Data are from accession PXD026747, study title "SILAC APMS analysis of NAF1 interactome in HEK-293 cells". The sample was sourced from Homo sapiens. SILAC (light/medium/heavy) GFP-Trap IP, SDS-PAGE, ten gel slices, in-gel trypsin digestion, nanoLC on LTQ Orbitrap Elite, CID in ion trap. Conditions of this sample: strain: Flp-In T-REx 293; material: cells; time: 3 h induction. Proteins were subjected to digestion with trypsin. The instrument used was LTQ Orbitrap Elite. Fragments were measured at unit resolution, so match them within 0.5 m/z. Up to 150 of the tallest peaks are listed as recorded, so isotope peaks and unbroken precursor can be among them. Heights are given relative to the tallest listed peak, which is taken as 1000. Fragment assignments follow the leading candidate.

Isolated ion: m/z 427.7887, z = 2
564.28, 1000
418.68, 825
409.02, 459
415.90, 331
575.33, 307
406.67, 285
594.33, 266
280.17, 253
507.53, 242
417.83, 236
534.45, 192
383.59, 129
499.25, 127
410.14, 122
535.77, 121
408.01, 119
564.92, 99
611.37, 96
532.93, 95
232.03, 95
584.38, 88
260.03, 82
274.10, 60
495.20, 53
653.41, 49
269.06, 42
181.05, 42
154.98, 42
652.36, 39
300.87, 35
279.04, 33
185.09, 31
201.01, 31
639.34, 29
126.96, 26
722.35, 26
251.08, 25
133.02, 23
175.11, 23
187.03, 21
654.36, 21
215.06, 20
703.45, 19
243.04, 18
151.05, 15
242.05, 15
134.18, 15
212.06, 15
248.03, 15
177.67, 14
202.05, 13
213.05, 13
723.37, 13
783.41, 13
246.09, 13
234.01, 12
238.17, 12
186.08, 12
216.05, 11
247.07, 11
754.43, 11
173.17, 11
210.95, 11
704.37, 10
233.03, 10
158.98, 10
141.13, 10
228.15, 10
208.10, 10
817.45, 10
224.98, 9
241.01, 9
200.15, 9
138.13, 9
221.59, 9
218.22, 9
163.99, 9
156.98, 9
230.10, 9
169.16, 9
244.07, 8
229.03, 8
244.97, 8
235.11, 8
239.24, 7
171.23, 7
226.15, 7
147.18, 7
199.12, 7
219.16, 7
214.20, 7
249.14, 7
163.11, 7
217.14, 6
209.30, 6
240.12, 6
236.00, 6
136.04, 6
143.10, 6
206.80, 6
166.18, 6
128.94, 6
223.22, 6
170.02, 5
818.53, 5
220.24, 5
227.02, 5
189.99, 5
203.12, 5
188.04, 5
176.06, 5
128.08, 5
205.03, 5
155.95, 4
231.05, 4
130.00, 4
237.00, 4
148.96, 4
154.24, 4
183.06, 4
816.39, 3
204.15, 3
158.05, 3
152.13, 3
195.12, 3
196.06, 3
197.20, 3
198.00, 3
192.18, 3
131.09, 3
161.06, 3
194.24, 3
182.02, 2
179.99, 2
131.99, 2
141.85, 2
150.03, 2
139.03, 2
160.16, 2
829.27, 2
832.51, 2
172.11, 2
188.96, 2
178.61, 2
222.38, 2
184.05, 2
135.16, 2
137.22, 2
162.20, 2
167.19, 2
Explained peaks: y1 at 181.05 | y2 at 280.17 | y3 at 409.02 | y3 iso1 at 410.14 | parent-18^2 at 418.68 | b5 at 575.33 | y6 at 722.35 | y6 iso1 at 723.37
Best candidate: K(+4.03)LLSEVR(+6.02) 95%
Chemical formula: C31[13C]6H65[2H]4N11O11
Calculated monoisotopic mass: 853.5630 Da
Mass error: -0.2 ppm
Matched intensity: 29%
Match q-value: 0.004
From protein: Interleukin-27 subunit alpha (IL27, Q8NEV9)
Stretches of unproven order: L2-S4